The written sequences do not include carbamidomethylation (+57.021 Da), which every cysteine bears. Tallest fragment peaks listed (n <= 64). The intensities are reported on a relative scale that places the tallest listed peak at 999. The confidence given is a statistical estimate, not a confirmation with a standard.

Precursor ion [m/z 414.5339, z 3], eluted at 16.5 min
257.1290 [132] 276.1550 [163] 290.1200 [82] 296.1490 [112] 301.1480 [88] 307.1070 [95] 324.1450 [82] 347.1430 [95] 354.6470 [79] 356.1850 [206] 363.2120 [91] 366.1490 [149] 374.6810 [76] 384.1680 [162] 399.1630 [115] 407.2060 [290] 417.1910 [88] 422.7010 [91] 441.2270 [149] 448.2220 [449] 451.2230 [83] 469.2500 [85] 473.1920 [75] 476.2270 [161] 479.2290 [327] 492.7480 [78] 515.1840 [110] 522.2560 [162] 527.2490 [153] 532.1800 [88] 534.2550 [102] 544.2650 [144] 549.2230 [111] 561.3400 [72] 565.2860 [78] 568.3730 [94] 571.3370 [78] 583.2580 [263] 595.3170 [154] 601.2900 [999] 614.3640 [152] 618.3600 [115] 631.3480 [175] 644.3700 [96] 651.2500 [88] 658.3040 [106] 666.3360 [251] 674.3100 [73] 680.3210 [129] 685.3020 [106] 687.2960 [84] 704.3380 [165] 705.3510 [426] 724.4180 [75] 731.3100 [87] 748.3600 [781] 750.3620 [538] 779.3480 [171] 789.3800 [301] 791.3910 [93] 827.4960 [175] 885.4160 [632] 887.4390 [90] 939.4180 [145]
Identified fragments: {"407.2060": "y3 +MTR", "544.2650": "y4 +H", "601.2900": "y5 +G", "301.1480": "y5^2", "748.3600": "y6 +F", "374.6810": "y6^2", "885.4160": "y7 +H", "492.7480": "y8^2 +V", "527.2490": "y4-NH3", "476.2270": "b5-H2O", "680.3210": "b7-H2O", "441.2270": "int GVHF"}
Proposed sequence: EAGVHFGHMTR
Reliability: 99%
Other candidates: none close
Modifications: none | Elemental formula: C53H80N18O15S | Calculated monoisotopic mass: 1240.5771 Da | Mass error: +2.2 ppm | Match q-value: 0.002 | Protein: Small ribosomal subunit protein uS2 (rpsB, A5FJG9) | Residues: 12-22 | Organism: Flavobacterium johnsoniae | Neutral mass: 1240.580 Da | Peptide ends: one end was not made by the enzyme

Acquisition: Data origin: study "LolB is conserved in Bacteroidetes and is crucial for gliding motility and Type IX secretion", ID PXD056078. Taxonomy: Flavobacterium johnsoniae. Enzyme: trypsin. The peptides were measured on timsTOF Pro.